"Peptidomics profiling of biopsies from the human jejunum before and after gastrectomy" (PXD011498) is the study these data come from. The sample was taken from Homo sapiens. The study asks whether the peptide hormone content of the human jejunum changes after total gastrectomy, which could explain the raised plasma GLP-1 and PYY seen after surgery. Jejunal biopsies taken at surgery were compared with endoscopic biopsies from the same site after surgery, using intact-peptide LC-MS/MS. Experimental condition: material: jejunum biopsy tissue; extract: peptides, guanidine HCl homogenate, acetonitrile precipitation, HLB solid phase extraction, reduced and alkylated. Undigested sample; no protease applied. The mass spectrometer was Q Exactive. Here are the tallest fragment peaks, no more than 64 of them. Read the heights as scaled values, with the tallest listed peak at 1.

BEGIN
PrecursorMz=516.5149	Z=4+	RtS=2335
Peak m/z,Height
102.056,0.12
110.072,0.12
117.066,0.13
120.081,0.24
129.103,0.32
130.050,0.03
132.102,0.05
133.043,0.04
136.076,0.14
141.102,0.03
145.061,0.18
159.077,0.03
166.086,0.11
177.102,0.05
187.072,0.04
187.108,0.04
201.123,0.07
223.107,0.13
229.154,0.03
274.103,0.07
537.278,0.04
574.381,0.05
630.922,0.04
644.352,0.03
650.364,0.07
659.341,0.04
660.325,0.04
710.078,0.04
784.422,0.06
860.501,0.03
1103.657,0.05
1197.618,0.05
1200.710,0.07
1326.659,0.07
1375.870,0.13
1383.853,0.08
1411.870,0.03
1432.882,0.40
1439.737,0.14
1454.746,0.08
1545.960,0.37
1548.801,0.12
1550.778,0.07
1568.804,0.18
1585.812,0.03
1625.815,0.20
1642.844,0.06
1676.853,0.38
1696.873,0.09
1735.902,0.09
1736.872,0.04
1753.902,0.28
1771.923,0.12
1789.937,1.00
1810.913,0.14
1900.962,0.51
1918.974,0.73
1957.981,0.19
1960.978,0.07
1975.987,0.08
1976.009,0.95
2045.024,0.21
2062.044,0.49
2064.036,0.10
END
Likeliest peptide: SGELEHVTRRTLSMDKGF, 0.90
PTMs: none | Mass error: +1.9 ppm | Share of listed intensity explained: 52% | Cleavages seen: 6 of 17 | Protein's organism: Homo sapiens
Peak labels: imm E at 102.056; imm H at 110.072; a2 at 117.066; imm F at 120.081; b2 at 145.061; int(GE-CO) at 159.077; y1 at 166.086; int(GE) at 187.072; int(VT) at 201.123; y2 at 223.107; b3 at 274.103; y17^3 at 659.341; y14 at 1676.853; y15-H2O at 1771.923; y15 at 1789.937; y16-H2O at 1900.962; y16 at 1918.974; y17-H2O at 1957.981; y17 at 1976.009